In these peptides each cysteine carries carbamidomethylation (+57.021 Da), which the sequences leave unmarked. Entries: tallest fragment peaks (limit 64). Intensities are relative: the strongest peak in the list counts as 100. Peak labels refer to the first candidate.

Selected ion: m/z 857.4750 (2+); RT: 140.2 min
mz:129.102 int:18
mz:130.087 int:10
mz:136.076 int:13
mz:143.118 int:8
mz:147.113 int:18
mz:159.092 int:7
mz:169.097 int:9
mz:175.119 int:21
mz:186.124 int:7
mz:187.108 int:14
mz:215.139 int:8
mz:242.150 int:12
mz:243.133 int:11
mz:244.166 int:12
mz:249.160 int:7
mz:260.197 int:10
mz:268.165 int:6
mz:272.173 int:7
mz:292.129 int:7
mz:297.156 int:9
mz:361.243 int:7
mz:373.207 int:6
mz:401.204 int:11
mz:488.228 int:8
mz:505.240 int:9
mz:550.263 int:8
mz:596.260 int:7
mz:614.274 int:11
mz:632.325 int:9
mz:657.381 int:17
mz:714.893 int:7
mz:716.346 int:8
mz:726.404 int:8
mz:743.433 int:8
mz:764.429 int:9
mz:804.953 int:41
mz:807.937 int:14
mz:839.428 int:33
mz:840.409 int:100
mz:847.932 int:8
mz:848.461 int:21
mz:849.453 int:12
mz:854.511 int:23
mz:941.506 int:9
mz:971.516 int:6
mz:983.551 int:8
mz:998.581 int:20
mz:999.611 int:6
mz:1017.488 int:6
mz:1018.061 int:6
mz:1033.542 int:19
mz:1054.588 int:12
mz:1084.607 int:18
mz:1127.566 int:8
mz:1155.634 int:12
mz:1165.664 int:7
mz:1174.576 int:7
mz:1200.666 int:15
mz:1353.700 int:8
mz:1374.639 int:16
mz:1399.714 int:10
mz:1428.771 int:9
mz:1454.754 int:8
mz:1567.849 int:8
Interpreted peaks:
m/z 147.113: y1
m/z 260.197: y2
m/z 361.243: y3
m/z 743.433: y7
m/z 1200.666: y11
m/z 657.381: y12^2+
m/z 1428.771: y13
m/z 714.893: y13^2+
m/z 764.429: y14^2+
m/z 807.937: y15^2+
m/z 187.108: b2
m/z 401.204: b4
m/z 716.346: b7
m/z 971.516: b9
m/z 1353.700: b13
m/z 1454.754: b14
m/z 1567.849: b15
m/z 129.102: y1-H2O
m/z 130.087: y1-NH3
m/z 726.404: y7-NH3
m/z 169.097: b2-H2O
m/z 268.165: b3-H2O
m/z 373.207: a4
m/z 848.461: prec-H2O^2+
Best match: VSVDLSDVRPVGETLK - secure
Formula: C74H128N20O26; Calculated mass: 1712.9309 Da; Mass error: +2.7 ppm; Explained intensity: 31%; Bonds covered: 10 of 15; Measured neutral mass: 1712.935 Da

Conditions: Enzyme: trypsin. Note that the data were acquired on Q Exactive with HCD fragmentation.